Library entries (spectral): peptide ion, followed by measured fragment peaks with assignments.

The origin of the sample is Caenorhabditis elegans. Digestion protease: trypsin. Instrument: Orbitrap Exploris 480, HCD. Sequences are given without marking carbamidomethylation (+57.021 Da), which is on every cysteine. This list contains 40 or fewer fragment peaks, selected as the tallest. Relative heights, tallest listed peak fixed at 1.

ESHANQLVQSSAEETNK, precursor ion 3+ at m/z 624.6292
120.0802(0.10)|129.1017(0.15) (y(1)-H2O)|147.1128(0.09) (y(1))|284.0118(0.07)
294.1454(0.35)|334.1421(0.16) (b(6) 2+)|345.1744(0.10) (y(3)-NH3)|362.2029(0.09) (y(3))
376.6861(0.16)|409.1773(0.10)|488.2200(0.11) (y(9)-H2O 2+)|491.2477(0.10) (y(4))
493.1675(0.08)|525.2177(0.08)|542.2532(0.16)|543.2391(0.49)
546.2791(0.08)|560.2640(0.65)|561.2761(0.09)|589.2293(0.11)
606.2504(0.66)|607.2375(1.00)|620.2974(0.08) (y(5))|633.3233(0.08)
649.2642(0.09) (b(6)-H2O)|667.2756(0.35) (b(6))|691.3326(0.07) (y(6))|746.4171(0.11)
778.3489(0.14) (y(7))|780.3558(0.47) (b(7))|865.3802(0.37) (y(8))|877.4517(0.09)
879.4285(0.18) (b(8))|944.7372(0.08)|975.4442(0.09) (y(9)-H2O)|976.4337(0.16) (y(9)-NH3)
993.4514(0.24) (y(9))|1226.1918(0.09)
Match probability: 99%

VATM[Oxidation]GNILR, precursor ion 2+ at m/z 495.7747
120.0802(0.39)|129.1019(0.13)|130.0856(0.09)|136.0747(0.21)
143.1171(0.53) (a(2))|147.1122(0.12)|151.0620(0.07)|171.1118(0.48) (b(2))
173.0912(0.10) (int AT)|175.1184(0.35) (y(1))|185.0900(0.07)|199.1794(0.10)
214.0519(0.17)|215.1386(0.08)|249.0896(0.08) (int TM[Oxidation])|254.1491(0.08) (b(3)-H2O)
272.1596(0.10) (b(3))|288.2012(0.15) (y(2))|356.7039(0.07)|360.1950(0.21) (y(6) 2+)
369.7156(0.10)|378.7198(0.22) (y(7)-CH4SO 2+)|383.1797(0.11)|401.2853(0.09) (y(3))
401.7147(0.13) (y(7)-H2O 2+)|405.2332(0.09)|410.7197(0.44) (y(7) 2+)|437.2325(0.48) (y(8)-H2O 2+)
446.2387(0.09) (y(8) 2+)|454.7679(0.08)|486.7683(0.16) (prec-H2O 2+)|515.3303(0.09) (y(4))
572.3500(1.00) (y(5))|655.3883(0.23) (y(6)-CH4SO)|701.3840(0.09)|719.3821(0.47) (y(6))
756.4319(0.43) (y(7)-CH4SO)|820.4305(0.45) (y(7))|827.4687(0.17) (y(8)-CH4SO)|891.4661(0.29) (y(8))
Match probability: 99%

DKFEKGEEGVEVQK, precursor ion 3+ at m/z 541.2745
120.0806(0.05) (Imm-F)|129.1016(1.00) (y(1)-H2O)|130.0858(0.11) (y(1)-NH3)|147.1120(0.18) (y(1))
184.1073(0.06)|187.0705(0.04) (int GE)|209.0907(0.13)|226.1178(0.19) (b(2)-H2O)
227.1013(0.03) (b(2)-NH3)|240.1331(0.14)|244.1281(0.09) (b(2))|249.1229(0.05)
257.1588(0.05) (y(2)-H2O)|258.1432(0.09) (y(2)-NH3)|275.1702(0.08) (y(2))|373.1849(0.03) (b(3)-H2O)
374.2368(0.06) (y(3))|391.1927(0.04) (b(3))|444.2090(0.03) (int EKGE)|497.2549(0.04)
502.9292(0.13) (y(13) 3+)|503.2773(0.16) (y(4))|503.6003(0.05)|506.5920(0.04)
520.2410(0.04) (b(4))|535.2687(0.06) (prec-H2O 3+)|535.5989(0.14) (prec-NH3 3+)|538.7556(0.04)
546.2705(0.06)|551.7872(0.13) (y(10) 2+)|607.2970(0.05) (y(11)-H2O 2+)|616.3034(0.09) (y(11) 2+)
624.7881(0.09) (b(11) 2+)|659.3680(0.14) (y(6))|681.3386(0.05)|689.8431(0.35) (y(12) 2+)
788.4087(0.09) (y(7))|974.4693(0.13) (y(9))|1102.5615(0.04) (y(10))|1248.5776(0.04) (b(11))
Match probability: 99%

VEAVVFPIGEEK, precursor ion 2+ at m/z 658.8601
120.0803(0.16) (Imm-F)|129.1017(0.13) (y(1)-H2O)|136.0747(0.17)|143.1170(0.09) (int AV-CO)
147.1114(0.06) (y(1))|159.0906(0.05)|169.0960(0.05)|171.1122(0.08) (int AV)
173.0911(0.05)|175.1178(0.07)|185.1642(0.09)|187.1076(0.04)
199.1423(0.04) (int VV)|201.1221(0.66) (a(2))|215.1377(0.08)|219.1484(0.09)
229.1170(1.00) (b(2))|245.1282(0.05) (int FP)|270.1794(0.10) (int AVV)|300.1535(0.96) (b(3))
315.2006(0.08)|336.6765(0.05) (y(6) 2+)|371.2269(0.21) (a(4))|397.2085(0.08) (int PIGE)
399.2226(0.33) (b(4))|447.2260(0.05)|462.2180(0.23) (y(4))|526.2520(0.08) (int PIGEE)
672.3523(0.97) (y(6))|687.3665(0.06)|801.4162(0.04) (y(7)-H2O)|802.4148(0.05)
819.4219(0.89) (y(7))|918.4904(0.75) (y(8))|920.5111(0.08)|1017.5516(0.26) (y(9))
1018.5674(0.14)|1088.5930(0.55) (y(10))|1185.6097(0.05)|1217.6522(0.08) (y(11))
Match probability: 99%